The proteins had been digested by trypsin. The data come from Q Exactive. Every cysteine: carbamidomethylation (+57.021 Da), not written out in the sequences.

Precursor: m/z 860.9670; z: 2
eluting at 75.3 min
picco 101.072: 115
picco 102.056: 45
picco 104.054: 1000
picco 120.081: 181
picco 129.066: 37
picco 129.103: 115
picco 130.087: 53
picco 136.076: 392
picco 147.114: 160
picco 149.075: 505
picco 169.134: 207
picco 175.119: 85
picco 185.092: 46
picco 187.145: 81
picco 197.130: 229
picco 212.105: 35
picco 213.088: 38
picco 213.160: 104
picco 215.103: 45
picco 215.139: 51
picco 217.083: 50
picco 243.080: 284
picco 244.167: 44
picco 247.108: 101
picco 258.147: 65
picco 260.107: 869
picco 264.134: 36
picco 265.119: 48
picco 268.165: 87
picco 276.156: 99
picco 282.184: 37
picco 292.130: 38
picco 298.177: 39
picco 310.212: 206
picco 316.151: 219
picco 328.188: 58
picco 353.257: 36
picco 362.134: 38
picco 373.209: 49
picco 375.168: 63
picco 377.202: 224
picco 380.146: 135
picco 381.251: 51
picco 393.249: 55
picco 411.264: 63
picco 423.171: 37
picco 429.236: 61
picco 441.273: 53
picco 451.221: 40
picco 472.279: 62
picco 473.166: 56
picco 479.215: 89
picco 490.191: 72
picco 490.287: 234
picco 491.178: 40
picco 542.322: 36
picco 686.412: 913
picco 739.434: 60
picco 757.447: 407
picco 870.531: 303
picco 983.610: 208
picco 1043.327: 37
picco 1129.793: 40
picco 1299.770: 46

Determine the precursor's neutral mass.
By the relation M = (m/z − 1.00728) × 2, M is 1719.919 Da.

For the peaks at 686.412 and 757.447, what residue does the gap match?
Difference 71.035, in line with alanine (A) (residue mass 71.037).

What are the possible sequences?
1) MQYTDVIIAPVLTEK [very strong]

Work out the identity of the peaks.
101.072 = imm. Q | 102.056 = imm. E | 104.054 = imm. M | 129.103 = y1-H2O | 130.087 = y1-NH3 | 136.076 = imm. Y | 147.114 = y1 | 169.134 = int PV-CO | 187.145 = int LT-CO | 197.130 = int PV | 213.160 = int VI | 215.103 = int DV | 215.139 = int LT | 217.083 = int TD | 243.080 = b2-NH3 | 247.108 = int YT-H2O | 258.147 = y2-H2O | 260.107 = b2 | 264.134 = int QY-CO | 265.119 = int YT | 268.165 = int APV | 276.156 = y2 | 292.130 = int QY | 310.212 = int PVL | 316.151 = int TDV | 328.188 = int DVI | 362.134 = int YTD-H2O | 377.202 = y3 | 380.146 = int YTD | 381.251 = int IAPV | 411.264 = int PVLT | 423.171 = b3 | 429.236 = int TDVI | 441.273 = int DVII | 472.279 = y4-H2O | 479.215 = int YTDV | 490.287 = y4 | 686.412 = y6 | 739.434 = y7-H2O | 757.447 = y7 | 870.531 = y8 | 983.610 = y9

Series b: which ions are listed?
b2 and b3.

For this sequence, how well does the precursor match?
Using the theoretical m/z of 860.9631, one obtains an error of +4.5 ppm.

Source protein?
Large ribosomal subunit protein uL23 (rplW, A0AA87NTN3, Treponema medium), residues 1 to 15.